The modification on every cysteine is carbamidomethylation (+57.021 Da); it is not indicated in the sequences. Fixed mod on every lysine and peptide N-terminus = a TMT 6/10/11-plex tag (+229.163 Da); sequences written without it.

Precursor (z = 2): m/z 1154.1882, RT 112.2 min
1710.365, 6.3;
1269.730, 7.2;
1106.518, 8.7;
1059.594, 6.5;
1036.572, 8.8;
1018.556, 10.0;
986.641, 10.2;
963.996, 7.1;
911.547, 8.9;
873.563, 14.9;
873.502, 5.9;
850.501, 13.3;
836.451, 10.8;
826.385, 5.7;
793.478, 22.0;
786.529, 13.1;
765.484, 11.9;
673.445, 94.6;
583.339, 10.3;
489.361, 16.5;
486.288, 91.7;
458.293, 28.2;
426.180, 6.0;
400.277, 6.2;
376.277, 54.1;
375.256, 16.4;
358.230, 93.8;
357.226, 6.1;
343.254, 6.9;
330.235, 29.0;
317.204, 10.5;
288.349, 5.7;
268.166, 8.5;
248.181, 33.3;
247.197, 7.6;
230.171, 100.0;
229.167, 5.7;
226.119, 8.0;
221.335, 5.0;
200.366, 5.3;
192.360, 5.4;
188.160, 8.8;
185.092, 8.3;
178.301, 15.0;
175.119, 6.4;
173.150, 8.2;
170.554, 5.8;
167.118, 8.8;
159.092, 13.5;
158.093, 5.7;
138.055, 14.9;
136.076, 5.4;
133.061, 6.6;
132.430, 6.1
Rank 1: QQPPLGPSSSLLSLPSLK
Est. probability: 99%
Precursor error: +0.1 ppm
Intensity explained: 68%
Bonds covered: 11 of 17
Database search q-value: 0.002
Measured neutral mass: 2306.362 Da
Interpreted peaks: PS internal = 185.092, QP internal = 226.119, whole tag = 230.171, PLG internal = 268.166, a1 = 330.235, b1 = 358.230, y1 = 376.277, a2 = 458.293, b2 = 486.288, y2 = 489.361, b3 = 583.339, y4 = 673.445, a5 = 765.484, y5 = 786.529, b5 = 793.478, b6 = 850.501, y6 = 873.563, y16^2+ = 911.547, y7 = 986.641

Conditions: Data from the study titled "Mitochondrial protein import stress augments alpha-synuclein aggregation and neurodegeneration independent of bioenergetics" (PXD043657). The sample derives from Mus musculus. Experimental condition: material: spinal cord, Triton X-100 insoluble fraction; extract: 0.5% Triton X-100 insoluble fraction. Proteins were subjected to digestion with trypsin. The instrument used was Orbitrap Fusion Lumos.